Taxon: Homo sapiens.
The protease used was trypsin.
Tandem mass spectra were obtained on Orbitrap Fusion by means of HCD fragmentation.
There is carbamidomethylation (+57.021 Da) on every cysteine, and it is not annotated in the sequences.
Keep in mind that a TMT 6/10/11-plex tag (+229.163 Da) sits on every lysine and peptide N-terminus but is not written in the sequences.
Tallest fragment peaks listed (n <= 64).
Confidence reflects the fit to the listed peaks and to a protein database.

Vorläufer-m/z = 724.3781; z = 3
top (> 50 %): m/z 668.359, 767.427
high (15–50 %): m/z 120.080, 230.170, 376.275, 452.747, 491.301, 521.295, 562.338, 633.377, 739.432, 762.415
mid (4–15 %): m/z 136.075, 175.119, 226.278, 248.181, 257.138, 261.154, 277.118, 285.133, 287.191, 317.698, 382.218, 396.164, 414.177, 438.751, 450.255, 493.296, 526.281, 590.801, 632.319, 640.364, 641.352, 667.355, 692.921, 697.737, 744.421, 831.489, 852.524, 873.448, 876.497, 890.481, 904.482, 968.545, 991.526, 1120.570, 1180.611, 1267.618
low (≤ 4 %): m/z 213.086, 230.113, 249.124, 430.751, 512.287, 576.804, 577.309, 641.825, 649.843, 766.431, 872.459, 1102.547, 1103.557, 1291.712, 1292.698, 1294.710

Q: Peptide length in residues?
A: Residue count: 15.

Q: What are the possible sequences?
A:
#1 GYAFVHFETQEAADK | 99%

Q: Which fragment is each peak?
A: 120.080 = Imm-F | 136.075 = Imm-Y | 230.113 = int. TQ | 230.170 = whole tag | 249.124 = int. FE-CO | 257.138 = int. HF-CO | 277.118 = int. FE | 285.133 = int. HF | 287.191 = b1 | 376.275 = y1 | 396.164 = int. HFE-H2O | 414.177 = int. HFE | 450.255 = b2 | 452.747 = b6^2 | 491.301 = y2 | 493.296 = a3 | 521.295 = b3 | 526.281 = b7^2 | 562.338 = y3 | 590.801 = b8^2 | 632.319 = b9-H2O^2 | 633.377 = y4 | 640.364 = a4 | 668.359 = b4 | 739.432 = a5 | 762.415 = y5 | 767.427 = b5 | 872.459 = y6-H2O | 873.448 = y6-NH3 | 876.497 = a6 | 890.481 = y6 | 904.482 = b6 | 991.526 = y7 | 1102.547 = y8-H2O | 1103.557 = y8-H2O isotope | 1120.570 = y8 | 1180.611 = b8

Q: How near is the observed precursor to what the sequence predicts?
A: Theory gives m/z 724.3773; the error is then +1.1 ppm.

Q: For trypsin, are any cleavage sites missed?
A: Zero.

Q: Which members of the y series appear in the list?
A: y1, y2, y3, y4, y5, y6, y7 and y8.

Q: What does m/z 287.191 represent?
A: You are looking at b1 at m/z 287.191, which corresponds to the first residue (G), charge 1+.